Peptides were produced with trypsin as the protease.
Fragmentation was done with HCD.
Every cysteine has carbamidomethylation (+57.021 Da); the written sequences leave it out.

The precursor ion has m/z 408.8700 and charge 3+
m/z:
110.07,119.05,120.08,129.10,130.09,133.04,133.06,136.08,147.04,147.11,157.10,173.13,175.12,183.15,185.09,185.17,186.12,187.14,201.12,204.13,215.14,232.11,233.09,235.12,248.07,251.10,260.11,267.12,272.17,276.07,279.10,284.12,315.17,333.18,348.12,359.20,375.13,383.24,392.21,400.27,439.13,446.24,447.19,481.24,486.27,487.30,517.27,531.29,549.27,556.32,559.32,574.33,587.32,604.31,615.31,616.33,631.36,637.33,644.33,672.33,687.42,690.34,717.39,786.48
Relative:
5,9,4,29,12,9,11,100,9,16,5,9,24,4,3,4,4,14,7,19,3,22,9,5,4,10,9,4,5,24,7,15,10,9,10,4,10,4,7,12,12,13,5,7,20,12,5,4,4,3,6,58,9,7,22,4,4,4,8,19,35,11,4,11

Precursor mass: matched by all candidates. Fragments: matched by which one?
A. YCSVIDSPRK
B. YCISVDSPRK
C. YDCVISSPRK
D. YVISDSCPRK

C, YDCVISSPRK. Totals of matched b and y ions: 3 for A, 3 for B, 8 for C and 2 for D.

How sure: 90%
Peaks accounted for: y(1) = 147.11 | y(3) = 400.27 | y(4) = 487.30 | y(5) = 574.33 | y(6) = 687.42 | y(7) = 786.48 | b(2) = 279.10 | b(3) = 439.13 | y(1)-H2O = 129.10 | y(1)-NH3 = 130.09 | y(3)-NH3 = 383.24 | y(5)-H2O = 556.32 | a(2) = 251.10 | DCV internal = 375.13 | immonium C(cam) = 133.04 | immonium Y = 136.08